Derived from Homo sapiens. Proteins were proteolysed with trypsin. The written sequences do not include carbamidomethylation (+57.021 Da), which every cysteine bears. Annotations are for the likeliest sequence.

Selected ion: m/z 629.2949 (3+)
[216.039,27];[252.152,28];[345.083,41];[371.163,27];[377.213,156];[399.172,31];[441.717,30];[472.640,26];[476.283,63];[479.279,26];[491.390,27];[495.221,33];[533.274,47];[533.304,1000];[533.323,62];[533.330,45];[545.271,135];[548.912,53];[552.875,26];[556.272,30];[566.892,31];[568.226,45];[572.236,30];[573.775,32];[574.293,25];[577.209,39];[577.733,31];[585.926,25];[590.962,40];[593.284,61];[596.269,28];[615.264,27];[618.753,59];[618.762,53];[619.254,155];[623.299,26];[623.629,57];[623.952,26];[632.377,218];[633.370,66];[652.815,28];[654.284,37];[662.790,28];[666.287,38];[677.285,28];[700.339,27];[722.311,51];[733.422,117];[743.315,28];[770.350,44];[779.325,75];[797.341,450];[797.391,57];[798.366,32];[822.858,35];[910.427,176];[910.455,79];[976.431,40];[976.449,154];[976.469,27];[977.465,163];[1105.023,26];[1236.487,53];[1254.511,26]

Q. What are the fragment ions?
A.
| m/z | ion |
|---|---|
| 377.213 | y3 +TTR |
| 476.283 | y4 +V |
| 533.304 | y5 +G |
| 632.377 | y6 +V |
| 733.422 | y7 +T |
| 976.449 | y8 +Y(ph) |
| 545.271 | y9²⁺ +I |
| 573.775 | y10²⁺ +G |
| 652.815 | y12²⁺ +TG |
| 495.221 | b4 |
| 797.341 | b8 |
| 399.172 | b8²⁺ |
| 910.427 | b9 +I |
| 1254.511 | b11 +Y(ph)T |
| 677.285 | b12²⁺ +V |
| 593.284 | y11-H2O²⁺ |
| 722.311 | b7-H2O |
| 779.325 | b8-H2O |
| 568.226 | b10-H2O²⁺ |
| 1236.487 | b11-H2O |
| 618.753 | b11-H2O²⁺ |
| 623.299 | parent-H2O³⁺ |
| 345.083 | internal Y(ph)T |
| 623.629 | parent-H2O³⁺+i |

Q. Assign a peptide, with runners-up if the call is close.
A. IHEDSTGGIY(ph)TVGVTTR - confident, 99%

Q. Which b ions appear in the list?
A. b4, b8, b9, b11 and b12.

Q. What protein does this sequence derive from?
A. Kinesin-like protein KIF21A (KIF21A, Q7Z4S6), residues 177 to 193.

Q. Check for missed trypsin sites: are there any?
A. Count: 0.